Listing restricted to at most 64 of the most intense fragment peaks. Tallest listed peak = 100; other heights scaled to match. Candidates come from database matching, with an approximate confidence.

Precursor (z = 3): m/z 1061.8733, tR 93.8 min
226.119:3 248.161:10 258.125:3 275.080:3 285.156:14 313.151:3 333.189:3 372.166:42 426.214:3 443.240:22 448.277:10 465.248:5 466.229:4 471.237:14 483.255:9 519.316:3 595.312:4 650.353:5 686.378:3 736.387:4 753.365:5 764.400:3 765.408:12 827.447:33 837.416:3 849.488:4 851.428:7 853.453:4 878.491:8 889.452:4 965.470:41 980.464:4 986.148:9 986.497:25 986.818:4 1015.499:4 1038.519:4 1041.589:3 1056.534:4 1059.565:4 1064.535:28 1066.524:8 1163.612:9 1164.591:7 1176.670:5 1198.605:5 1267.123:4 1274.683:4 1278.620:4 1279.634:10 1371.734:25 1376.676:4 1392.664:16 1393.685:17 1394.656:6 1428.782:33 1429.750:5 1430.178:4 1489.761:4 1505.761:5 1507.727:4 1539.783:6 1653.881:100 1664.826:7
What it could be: {"VANPTPGVLNLVC[+57.0215]NAGTLNDVVNSNMASITK": 0.99}
Mods: carbamidomethylation on C13
Calculated mass: 3182.6064 Da
Precursor error: -2.6 ppm
Matched intensity: 28%
Cleavages seen: 16 of 30
Taxon: Sordaria macrospora
Neutral mass: 3182.598 Da
Order taken from the database: V1-N3, P4-T5, P6-V8, N10-T17, S28-I29, T30-K31
Interpreted peaks: 248.161 -> y(2), 448.277 -> y(4), 519.316 -> y(5), 650.353 -> y(6), 764.400 -> y(7), 851.428 -> y(8), 426.214 -> y(8)++, 965.470 -> y(9), 1064.535 -> y(10), 1163.612 -> y(11), 1278.620 -> y(12), 1392.664 -> y(13), 1505.761 -> y(14), 285.156 -> b(3), 483.255 -> b(5), 736.387 -> b(8), 849.488 -> b(9), 465.248 -> b(5)-H2O, 466.229 -> b(5)-NH3, 1059.565 -> b(11)-NH3, 313.151 -> NPT internal

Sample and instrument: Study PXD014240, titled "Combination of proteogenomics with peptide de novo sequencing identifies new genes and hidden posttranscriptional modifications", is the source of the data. The sample was taken from Sordaria macrospora. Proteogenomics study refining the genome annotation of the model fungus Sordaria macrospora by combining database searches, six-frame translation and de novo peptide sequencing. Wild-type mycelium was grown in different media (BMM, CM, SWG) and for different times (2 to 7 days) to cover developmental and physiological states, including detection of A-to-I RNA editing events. Recorded for this sample: strain: R19027 (wild type); genotype: wild type; genome: PRJNA391581; material: mycelium; time: 7 days; medium: BMM liquid medium; method: trypsin digestion, pH 8. Cleaved with trypsin.